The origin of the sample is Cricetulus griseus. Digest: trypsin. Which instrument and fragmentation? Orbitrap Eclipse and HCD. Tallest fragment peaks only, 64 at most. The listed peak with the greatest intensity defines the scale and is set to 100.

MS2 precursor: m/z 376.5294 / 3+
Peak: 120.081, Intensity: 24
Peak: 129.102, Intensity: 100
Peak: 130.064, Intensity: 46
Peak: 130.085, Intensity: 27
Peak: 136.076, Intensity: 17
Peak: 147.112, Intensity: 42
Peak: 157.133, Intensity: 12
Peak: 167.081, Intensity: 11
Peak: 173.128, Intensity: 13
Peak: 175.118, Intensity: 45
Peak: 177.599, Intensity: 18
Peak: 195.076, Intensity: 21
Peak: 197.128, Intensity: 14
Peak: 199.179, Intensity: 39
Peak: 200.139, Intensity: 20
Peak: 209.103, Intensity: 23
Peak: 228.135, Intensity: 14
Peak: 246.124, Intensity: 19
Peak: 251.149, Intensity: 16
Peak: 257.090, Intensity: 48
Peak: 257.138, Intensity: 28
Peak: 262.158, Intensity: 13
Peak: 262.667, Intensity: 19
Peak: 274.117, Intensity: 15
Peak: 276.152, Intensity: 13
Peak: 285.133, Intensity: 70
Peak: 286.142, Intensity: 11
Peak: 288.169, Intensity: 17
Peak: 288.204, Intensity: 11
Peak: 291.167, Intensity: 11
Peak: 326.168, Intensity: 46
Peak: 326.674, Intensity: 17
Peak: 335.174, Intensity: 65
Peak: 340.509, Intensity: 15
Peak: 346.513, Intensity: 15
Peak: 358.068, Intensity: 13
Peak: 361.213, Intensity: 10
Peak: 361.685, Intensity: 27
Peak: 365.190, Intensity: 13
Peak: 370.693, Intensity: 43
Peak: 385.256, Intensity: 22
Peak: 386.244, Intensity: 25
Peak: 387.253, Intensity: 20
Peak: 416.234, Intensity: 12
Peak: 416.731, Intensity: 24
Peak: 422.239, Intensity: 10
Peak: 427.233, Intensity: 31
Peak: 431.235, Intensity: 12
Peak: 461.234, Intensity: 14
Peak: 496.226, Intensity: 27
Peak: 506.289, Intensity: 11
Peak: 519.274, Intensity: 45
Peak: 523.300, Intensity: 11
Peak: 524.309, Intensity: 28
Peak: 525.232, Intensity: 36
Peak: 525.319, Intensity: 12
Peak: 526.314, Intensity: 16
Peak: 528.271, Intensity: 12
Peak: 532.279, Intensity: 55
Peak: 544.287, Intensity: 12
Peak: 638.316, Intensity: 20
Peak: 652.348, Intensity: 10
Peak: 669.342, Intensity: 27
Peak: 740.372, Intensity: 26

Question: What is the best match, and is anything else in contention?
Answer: HFPNIDKEK
Confidence: firm, 99%

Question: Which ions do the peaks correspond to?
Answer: imm F at 120.081, y1-H2O+ at 129.102, y1-NH3+ at 130.085, y1+ at 147.112, a2+ at 257.138, y2+ at 276.152, b2+ at 285.133, y6-NH3++ at 365.190, b4+ at 496.226, y4+ at 519.274

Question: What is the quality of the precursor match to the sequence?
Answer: Referenced to the computed m/z of 376.5330, the error is -9.5 ppm.

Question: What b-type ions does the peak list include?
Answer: b2 and b4.

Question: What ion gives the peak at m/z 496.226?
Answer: The peak at m/z 496.226 is assigned to b4+, which represents the first 4 residues (HFPN), charge 1+.

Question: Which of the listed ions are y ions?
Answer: y1, y2 and y4.